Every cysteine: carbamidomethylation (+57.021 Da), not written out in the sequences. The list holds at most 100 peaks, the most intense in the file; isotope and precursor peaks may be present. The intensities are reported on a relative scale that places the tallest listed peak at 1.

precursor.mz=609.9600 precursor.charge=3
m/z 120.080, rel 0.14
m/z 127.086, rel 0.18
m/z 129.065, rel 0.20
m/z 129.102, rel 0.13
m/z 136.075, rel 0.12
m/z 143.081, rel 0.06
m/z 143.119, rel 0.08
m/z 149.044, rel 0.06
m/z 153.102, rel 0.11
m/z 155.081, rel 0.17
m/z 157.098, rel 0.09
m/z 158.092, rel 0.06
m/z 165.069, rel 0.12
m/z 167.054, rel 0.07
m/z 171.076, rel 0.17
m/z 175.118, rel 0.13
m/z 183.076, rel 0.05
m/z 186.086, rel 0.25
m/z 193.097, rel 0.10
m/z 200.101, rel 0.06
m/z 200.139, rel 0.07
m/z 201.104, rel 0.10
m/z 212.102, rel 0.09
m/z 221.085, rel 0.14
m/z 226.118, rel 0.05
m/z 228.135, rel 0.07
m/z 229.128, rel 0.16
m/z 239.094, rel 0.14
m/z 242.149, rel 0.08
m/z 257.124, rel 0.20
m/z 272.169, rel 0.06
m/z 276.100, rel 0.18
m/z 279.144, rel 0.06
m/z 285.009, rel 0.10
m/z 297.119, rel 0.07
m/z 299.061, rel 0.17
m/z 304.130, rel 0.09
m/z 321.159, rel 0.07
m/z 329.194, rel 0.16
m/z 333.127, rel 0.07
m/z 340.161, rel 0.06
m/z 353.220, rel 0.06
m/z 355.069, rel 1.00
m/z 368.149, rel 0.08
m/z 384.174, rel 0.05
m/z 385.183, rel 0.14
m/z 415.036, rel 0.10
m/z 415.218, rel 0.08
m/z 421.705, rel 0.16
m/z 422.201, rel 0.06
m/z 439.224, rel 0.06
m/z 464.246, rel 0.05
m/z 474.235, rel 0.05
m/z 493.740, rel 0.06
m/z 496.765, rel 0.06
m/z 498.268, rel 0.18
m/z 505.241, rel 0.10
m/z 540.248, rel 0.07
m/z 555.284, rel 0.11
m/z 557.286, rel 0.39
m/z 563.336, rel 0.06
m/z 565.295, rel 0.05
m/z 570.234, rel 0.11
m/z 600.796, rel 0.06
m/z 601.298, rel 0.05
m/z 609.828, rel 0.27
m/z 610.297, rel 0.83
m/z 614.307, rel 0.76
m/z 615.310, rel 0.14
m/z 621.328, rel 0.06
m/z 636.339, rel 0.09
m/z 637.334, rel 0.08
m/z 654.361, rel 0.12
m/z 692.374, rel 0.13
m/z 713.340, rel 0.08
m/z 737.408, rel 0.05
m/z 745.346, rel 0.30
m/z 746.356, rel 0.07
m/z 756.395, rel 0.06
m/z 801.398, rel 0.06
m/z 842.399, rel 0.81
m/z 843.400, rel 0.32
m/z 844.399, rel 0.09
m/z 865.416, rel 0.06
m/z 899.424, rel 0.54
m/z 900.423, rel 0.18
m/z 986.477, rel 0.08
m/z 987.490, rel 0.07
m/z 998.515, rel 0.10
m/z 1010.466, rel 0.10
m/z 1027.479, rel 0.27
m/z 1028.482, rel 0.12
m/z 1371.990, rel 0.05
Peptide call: AGGAQLGVM[Oxidation]QGPMGPMGPR
Conf.: confident
Elemental formula: C75H126N24O23S3; Calculated mass: 1826.8590 Da; Mass error: -0.4 ppm; Matched intensity: 54%; Cleavages seen: 16 of 18; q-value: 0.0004; Protein match: Collagen alpha-1(II) chain (COL2A1, P02458); Protein's organism: Homo sapiens; Measured neutral mass: 1826.858 Da; Order not shown by the fragments: A1-G2, P15-M16
Assignments:
m/z 127.086: internal GP-CO
m/z 129.065: b(2)
m/z 129.102: internal GV-CO
m/z 155.081: internal GP
m/z 157.098: internal GV
m/z 158.092: a(3)
m/z 175.118: y(1)
m/z 186.086: b(3)
m/z 200.101: internal AQ
m/z 229.128: a(4)
m/z 242.149: internal QL
m/z 257.124: b(4)
m/z 272.169: y(2)
m/z 276.100: internal M[Oxidation]Q
m/z 279.144: y(5)^2
m/z 304.130: internal GVM[Oxidation]
m/z 329.194: y(3)
m/z 368.149: b(5)-NH3
m/z 385.183: b(5)
m/z 421.705: y(8)^2
m/z 498.268: b(6)
m/z 555.284: b(7)
m/z 557.286: y(5)
m/z 614.307: y(6)
m/z 615.310: y(6) 13C
m/z 636.339: b(8)-H2O
m/z 637.334: b(8)-NH3
m/z 654.361: b(8)
m/z 745.346: y(7)
m/z 801.398: b(9)
m/z 842.399: y(8)
m/z 843.400: y(8) 13C
m/z 844.399: y(8) 13C2
m/z 899.424: y(9)
m/z 900.423: y(9) 13C
m/z 986.477: b(11)
m/z 1010.466: y(10)-NH3
m/z 1027.479: y(10)
m/z 1028.482: y(10) 13C

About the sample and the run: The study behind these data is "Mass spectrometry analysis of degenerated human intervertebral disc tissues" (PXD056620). Species of origin: Homo sapiens. Conditions of this sample: material: intervertebral disc; clinical group: degenerative disc disease. The digesting enzyme was trypsin. Data were collected with HCD fragmentation on Q Exactive HF.